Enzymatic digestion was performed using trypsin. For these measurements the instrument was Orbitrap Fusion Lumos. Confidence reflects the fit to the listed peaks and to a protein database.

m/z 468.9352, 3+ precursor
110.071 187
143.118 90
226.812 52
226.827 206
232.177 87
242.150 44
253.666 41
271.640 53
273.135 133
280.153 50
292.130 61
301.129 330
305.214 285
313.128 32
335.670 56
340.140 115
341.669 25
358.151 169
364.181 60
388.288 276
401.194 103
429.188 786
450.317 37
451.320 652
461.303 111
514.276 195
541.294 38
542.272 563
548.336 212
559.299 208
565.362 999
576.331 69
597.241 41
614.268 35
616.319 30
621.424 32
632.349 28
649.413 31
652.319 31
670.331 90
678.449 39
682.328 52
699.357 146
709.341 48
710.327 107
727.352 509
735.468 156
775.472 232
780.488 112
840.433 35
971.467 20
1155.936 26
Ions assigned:
| m/z | ion |
|---|---|
| 451.320 | y1 |
| 565.362 | y2 |
| 678.449 | y3 |
| 735.468 | y4 |
| 301.129 | b2 |
| 358.151 | b3 |
| 429.188 | b4 |
| 542.272 | b5 |
| 271.640 | b5^2+ |
| 670.331 | b6 |
| 335.670 | b6^2+ |
| 727.352 | b7 |
| 364.181 | b7^2+ |
| 840.433 | b8 |
| 548.336 | y2-NH3 |
| 340.140 | b3-H2O |
| 652.319 | b6-H2O |
| 709.341 | b7-H2O |
| 710.327 | b7-NH3 |
| 273.135 | a2 |
| 401.194 | a4 |
| 514.276 | a5 |
| 699.357 | a7 |
| 242.150 | internal LQ |
| 292.130 | internal YGA |
| 110.071 | imm H |
| 305.214 | cleaved tag |
Leading candidate: HYGALQGLNK[+304.2071]
Probability correct: 0.99
Molecular formula: C57[13C]7H102N16[15N]2O17; Theoretical neutral mass: 1403.7846 Da; Precursor error: -0.6 ppm; Bonds covered: 8 of 9; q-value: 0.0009; Precursor neutral mass: 1403.784 Da